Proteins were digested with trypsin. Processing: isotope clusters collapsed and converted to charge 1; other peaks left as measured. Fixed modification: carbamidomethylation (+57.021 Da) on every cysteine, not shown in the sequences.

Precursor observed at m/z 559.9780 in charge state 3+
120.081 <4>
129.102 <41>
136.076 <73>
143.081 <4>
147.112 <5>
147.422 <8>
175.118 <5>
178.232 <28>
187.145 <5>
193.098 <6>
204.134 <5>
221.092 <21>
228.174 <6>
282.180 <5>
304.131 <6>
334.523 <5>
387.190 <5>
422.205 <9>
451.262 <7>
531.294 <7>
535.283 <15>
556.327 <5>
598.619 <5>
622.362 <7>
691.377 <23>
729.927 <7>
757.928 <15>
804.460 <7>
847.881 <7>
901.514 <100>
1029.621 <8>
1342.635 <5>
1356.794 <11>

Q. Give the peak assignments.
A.
147.112 → y1 +K
204.134 → y2 +G
422.205 → y3 +W[Dioxidation]
535.283 → y4 +I
691.377 → y6 +GV
804.460 → y7 +L
901.514 → y8 +P
451.262 → y8++
1029.621 → y9 +K
622.362 → y11++ +DV
1356.794 → y12 +I
757.928 → y14++ +GT
221.092 → b2 +YG
129.102 → y1-H2O
556.327 → y10-NH3++
304.131 → b3-H2O
193.098 → a2
387.190 → internal GTID
136.076 → immonium Y

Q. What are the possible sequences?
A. YGTIDVKPLGVIW[Dioxidation]GK
How sure: probable, 90%

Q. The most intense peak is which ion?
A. The ion y8 accounts for m/z 901.514: the last 8 residues (PLGVIWGK), charge 1+.